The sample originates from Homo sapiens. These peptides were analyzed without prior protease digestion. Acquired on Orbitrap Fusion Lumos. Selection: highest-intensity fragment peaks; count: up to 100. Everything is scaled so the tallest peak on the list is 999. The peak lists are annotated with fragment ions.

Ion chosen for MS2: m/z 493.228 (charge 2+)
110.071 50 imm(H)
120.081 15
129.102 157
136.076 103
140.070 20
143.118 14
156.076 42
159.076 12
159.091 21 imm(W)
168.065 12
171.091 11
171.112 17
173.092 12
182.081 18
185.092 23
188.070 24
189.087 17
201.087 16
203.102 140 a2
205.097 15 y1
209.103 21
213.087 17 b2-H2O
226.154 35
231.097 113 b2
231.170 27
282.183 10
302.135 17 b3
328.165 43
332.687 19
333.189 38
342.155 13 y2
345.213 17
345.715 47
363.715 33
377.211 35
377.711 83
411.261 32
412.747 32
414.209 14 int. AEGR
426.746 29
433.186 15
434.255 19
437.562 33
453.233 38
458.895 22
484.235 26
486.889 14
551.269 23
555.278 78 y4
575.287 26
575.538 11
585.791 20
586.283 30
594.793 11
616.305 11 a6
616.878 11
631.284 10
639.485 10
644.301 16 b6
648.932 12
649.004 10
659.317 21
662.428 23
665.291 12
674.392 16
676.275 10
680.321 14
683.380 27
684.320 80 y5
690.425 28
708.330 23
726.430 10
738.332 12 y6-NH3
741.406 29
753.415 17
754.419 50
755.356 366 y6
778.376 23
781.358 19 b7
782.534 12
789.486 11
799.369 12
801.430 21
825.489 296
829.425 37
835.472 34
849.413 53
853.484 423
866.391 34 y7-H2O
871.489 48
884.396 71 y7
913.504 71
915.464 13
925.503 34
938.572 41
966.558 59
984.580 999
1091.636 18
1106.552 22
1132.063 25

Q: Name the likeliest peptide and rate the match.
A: TEAEGRHW (prob. 0.99)

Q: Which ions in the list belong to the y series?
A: y1, y2, y4, y5, y6 and y7.